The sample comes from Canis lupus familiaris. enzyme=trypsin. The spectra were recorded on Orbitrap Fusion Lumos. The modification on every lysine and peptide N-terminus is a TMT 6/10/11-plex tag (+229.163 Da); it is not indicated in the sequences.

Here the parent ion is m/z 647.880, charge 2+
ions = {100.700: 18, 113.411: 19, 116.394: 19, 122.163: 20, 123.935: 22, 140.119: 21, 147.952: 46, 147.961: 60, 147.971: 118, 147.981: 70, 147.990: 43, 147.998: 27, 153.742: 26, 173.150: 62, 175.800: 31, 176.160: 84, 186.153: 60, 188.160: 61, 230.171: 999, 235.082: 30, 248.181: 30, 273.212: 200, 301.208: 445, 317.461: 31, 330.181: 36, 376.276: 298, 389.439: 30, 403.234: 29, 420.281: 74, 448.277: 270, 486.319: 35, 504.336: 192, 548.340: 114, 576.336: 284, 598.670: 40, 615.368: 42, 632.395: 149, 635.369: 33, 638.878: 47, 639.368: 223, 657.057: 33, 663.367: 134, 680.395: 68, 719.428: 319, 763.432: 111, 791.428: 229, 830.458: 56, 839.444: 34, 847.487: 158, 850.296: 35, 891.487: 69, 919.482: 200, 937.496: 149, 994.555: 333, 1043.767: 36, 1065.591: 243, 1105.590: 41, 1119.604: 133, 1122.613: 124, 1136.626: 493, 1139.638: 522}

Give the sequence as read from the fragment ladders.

The precursor's neutral mass is 1293.745 Da, given m/z 647.880 and charge 2+.

Here is the y series, read from the C-terminus and starting from water plus a proton (19.018):
y1 376.276: +357.258 = K(+229.16)
y2 504.336: +128.060 = Q
y3 632.395: +128.059 = Q
y4 719.428: +87.033 = S
y5 847.487: +128.059 = Q
y6 994.555: +147.068 = F
MH+ exceeds the last y ion by 300.20, corresponding to A with the terminal +229.16

b ladder from the N-terminus, baseline proton = 1.007:
b1 301.208: +300.201 = A with the terminal +229.16
b2 448.277: +147.069 = F
b3 576.336: +128.059 = Q
b4 663.367: +87.031 = S
b5 791.428: +128.061 = Q
b6 919.482: +128.054 = Q
Step from the final b ion to the whole peptide (MH+ - H2O): 357.26 = K(+229.16)

Peptide: AFQSQQK | calculated mass: 1293.745 Da.

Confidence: confident
Peaks accounted for: 230.171 [intact tag], 301.208 [b1], 994.555 [y6], 719.428 [y4], 376.276 [y1], 576.336 [b3], 448.277 [b2], 791.428 [b5], 639.368 [p-NH3(2+)], 273.212 [a1], 919.482 [b6], 504.336 [y2], 847.487 [y5], 632.395 [y3], 663.367 [b4], 548.340 [a3], 763.432 [a5], 420.281 [a2], 891.487 [a6], 830.458 [y5-NH3], 638.878 [p-H2O(2+)], 615.368 [y3-NH3], 635.369 [a4]